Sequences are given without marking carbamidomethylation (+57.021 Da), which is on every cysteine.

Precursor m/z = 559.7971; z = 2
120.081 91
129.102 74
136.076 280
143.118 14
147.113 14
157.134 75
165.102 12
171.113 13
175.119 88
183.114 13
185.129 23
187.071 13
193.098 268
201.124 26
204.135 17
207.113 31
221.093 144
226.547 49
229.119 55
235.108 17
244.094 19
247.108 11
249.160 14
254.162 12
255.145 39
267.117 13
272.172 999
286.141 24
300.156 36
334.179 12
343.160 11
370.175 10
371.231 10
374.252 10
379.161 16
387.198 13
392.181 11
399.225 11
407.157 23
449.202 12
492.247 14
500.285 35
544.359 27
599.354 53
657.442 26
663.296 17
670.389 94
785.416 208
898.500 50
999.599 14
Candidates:
#1 GYIDAVIDPR (confident, 99%)
Modifications: none; Theoretical neutral mass: 1117.5768 Da; Precursor mass error: +2.6 ppm; Share of listed intensity explained: 80%; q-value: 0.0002; Measured neutral mass: 1117.580 Da; Order not shown by the fragments: G1-Y2
Peak annotations: immonium Y at 136.076, int. AV-CO at 143.118, int. AV at 171.113, y1 at 175.119, int. DA at 187.071, a2 at 193.098, int. ID-CO at 201.124, b2 at 221.093, int. ID at 229.119, y2-H2O at 254.162, y2-NH3 at 255.145, y2 at 272.172, int. DAV at 286.141, int. IDA at 300.156, b3 at 334.179, y3-NH3 at 370.175, y3 at 387.198, int. YID at 392.181, int. IDAV at 399.225, b4 at 449.202, y4 at 500.285, y5 at 599.354, y6 at 670.389, y7 at 785.416, y8 at 898.500

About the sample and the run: The biological material was derived from Fervidobacterium pennivorans DSM 9078. The sample: strain: DSM 9078; genome: CP003260. Digest: trypsin. The spectra were recorded on Orbitrap Exploris 480.